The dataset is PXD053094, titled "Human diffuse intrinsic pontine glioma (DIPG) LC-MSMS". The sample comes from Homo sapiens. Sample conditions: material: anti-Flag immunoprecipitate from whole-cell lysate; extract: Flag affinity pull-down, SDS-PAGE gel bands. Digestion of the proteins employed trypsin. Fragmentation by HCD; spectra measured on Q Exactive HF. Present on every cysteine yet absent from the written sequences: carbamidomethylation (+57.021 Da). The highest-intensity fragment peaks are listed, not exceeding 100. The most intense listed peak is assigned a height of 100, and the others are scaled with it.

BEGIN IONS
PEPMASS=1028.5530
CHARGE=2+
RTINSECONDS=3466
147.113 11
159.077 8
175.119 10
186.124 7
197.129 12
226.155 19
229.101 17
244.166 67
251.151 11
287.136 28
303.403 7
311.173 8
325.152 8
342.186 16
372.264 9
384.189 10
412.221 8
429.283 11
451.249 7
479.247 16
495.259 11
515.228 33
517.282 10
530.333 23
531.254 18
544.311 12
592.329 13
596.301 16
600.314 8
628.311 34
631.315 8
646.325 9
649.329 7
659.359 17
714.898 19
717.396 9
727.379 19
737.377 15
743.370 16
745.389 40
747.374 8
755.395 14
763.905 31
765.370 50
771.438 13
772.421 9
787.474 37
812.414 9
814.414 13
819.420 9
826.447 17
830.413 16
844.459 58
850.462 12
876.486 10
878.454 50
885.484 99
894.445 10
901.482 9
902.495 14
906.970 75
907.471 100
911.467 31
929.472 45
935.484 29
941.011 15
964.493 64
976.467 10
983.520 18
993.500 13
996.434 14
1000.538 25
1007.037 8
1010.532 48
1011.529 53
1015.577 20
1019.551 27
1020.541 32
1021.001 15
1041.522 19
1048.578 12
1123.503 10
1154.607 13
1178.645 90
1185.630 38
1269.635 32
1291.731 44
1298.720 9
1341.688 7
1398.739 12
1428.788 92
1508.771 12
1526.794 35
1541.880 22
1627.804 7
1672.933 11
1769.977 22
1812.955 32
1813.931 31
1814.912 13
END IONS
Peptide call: TGQPMIHIYLDKETGKPK
Probability correct: 99%
Molecular formula: C92H150N24O27S; Monoisotopic mass: 2055.0823 Da; Precursor mass error: +4.4 ppm; Matched intensity: 58%; Bonds covered: 15 of 17; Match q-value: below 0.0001; Protein: RNA-binding protein EWS (EWSR1, Q01844); Residues: 393-410; Organism: Homo sapiens; Measured neutral mass: 2055.091 Da; Residues whose order the peaks leave open: T1-G2, K12-E13
Fragment matches: 147.113 (y1), 244.166 (y2), 372.264 (y3), 429.283 (y4), 530.333 (y5), 787.474 (y7), 902.495 (y8), 1015.577 (y9), 1178.645 (y10), 1291.731 (y11), 1428.788 (y12), 714.898 (y12^2+), 1541.880 (y13), 771.438 (y13^2+), 1672.933 (y14), 1769.977 (y15), 885.484 (y15^2+), 159.077 (b2), 287.136 (b3), 384.189 (b4), 515.228 (b5), 628.311 (b6), 765.370 (b7), 878.454 (b8), 1041.522 (b9), 1154.607 (b10), 1269.635 (b11), 1526.794 (b13), 1627.804 (b14), 814.414 (b14^2+), 1812.955 (b16), 906.970 (b16^2+), 226.155 (y2-18), 876.486 (y15-18^2+), 941.011 (y16-17^2+), 747.374 (b7-18), 1508.771 (b13-18), 737.377 (a7), 850.462 (a8), 1019.551 (precursor-18^2+), 186.124 (int. GK), 229.101 (int. PM), 251.151 (int. IH), 342.186 (int. PMI), 479.247 (int. PMIH), 592.329 (int. PMIHI), 755.395 (int. PMIHIY), 907.471 (b16^2+ iso1)